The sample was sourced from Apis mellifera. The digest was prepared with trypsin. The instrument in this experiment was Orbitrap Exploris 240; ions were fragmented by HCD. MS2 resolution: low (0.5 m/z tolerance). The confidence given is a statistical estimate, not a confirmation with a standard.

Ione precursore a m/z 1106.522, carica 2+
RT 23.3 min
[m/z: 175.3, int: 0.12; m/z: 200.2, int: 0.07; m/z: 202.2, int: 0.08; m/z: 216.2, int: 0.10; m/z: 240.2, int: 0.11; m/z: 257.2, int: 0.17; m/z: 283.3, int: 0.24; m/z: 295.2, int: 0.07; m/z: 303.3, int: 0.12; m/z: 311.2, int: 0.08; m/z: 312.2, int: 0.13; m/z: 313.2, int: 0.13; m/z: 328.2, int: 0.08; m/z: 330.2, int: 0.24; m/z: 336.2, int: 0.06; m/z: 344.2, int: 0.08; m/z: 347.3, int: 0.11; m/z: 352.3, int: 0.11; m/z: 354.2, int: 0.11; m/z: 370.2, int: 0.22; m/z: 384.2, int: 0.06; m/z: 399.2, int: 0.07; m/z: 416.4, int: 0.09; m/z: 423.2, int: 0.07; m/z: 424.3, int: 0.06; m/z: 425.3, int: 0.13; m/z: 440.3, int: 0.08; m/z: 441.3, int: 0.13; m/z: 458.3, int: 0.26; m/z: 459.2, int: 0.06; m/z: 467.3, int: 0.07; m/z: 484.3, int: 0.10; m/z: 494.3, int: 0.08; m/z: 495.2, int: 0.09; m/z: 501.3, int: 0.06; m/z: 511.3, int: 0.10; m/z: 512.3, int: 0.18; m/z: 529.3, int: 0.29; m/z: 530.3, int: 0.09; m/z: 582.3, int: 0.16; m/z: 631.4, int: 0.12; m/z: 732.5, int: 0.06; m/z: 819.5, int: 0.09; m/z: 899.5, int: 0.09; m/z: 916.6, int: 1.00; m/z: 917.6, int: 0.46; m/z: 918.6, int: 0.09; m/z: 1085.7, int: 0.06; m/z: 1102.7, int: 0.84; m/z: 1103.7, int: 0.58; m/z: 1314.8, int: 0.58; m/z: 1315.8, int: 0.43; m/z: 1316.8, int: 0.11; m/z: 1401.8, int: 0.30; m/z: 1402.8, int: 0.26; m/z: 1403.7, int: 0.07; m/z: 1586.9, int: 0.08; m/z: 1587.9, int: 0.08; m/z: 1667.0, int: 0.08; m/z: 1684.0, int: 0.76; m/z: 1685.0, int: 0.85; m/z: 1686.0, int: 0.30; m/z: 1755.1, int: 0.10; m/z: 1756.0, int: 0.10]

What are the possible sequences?
NSQQAPGQSPDWPSTSQIQR
Estimated confidence: 99%

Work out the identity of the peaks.
175.3: y1 | 202.2: b2 | 303.3: y2 | 312.2: b3-H2O | 330.2: b3 | 399.2: y3-NH3 | 416.4: y3 | 440.3: b4-H2O | 441.3: b4-NH3 | 458.3: b4 | 459.2: b4 isotope | 501.3: a5 | 511.3: b5-H2O | 512.3: b5-NH3 | 529.3: b5 | 530.3: b5 isotope | 631.4: y5 | 732.5: y6 | 819.5: y7 | 899.5: y8-NH3 | 916.6: y8 | 917.6: y8 isotope | 1085.7: y9-NH3 | 1102.7: y9 | 1103.7: y9 isotope | 1314.8: y11 | 1315.8: y11 isotope | 1401.8: y12 | 1402.8: y12 isotope | 1586.9: y14 | 1587.9: y14 isotope | 1667.0: y15-NH3 | 1684.0: y15 | 1685.0: y15 isotope | 1755.1: y16 | 1756.0: y16 isotope

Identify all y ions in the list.
y1, y2, y3, y5, y6, y7, y8, y9, y11, y12, y14, y15 and y16.

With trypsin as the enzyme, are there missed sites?
Count: 0.

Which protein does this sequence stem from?
Hexamerin 110 (Hex110, A0A7M6UMR7), residues 579 to 598.

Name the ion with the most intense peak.
m/z 916.6 is assigned as y8, that is, the last 8 residues (PSTSQIQR), charge 1+.